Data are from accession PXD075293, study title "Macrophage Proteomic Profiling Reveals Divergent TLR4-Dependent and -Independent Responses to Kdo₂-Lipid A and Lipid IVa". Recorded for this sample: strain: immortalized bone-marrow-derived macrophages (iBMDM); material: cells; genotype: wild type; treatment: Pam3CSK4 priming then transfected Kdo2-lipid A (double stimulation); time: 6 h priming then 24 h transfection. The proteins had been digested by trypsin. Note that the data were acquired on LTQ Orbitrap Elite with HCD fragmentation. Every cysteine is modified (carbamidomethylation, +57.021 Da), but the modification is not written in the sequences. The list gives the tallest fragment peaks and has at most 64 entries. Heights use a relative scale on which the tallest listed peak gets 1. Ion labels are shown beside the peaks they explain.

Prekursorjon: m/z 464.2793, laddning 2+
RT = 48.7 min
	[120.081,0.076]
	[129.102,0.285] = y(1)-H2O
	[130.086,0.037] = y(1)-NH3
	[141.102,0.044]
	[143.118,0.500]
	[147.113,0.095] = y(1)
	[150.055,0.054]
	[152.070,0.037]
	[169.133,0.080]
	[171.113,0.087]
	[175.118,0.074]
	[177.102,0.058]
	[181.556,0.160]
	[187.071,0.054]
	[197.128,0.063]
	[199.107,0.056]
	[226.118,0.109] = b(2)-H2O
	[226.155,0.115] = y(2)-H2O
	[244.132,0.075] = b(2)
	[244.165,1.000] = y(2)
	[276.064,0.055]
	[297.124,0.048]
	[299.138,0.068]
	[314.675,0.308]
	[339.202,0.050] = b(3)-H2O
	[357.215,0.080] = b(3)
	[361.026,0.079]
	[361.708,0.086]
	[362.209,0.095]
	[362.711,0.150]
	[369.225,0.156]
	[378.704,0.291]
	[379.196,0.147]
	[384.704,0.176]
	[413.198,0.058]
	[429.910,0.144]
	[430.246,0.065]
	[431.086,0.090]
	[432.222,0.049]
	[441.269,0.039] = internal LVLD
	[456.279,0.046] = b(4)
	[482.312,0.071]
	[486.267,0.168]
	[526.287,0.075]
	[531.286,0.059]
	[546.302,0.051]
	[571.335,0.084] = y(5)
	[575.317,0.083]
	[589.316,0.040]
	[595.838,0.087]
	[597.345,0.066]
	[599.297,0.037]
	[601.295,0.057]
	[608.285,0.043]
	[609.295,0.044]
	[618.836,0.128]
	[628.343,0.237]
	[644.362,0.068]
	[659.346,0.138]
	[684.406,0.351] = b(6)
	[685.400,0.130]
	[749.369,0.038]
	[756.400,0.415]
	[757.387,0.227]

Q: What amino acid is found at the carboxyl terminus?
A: Residue: lysine (K).

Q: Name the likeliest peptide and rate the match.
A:
1. DKLVLDPK	0.95

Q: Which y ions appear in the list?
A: y1, y2 and y5.

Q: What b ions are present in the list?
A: b2, b3, b4 and b6.

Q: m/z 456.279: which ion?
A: The annotation at m/z 456.279 is b(4), which stands for the first 4 residues (DKLV), charge 1+.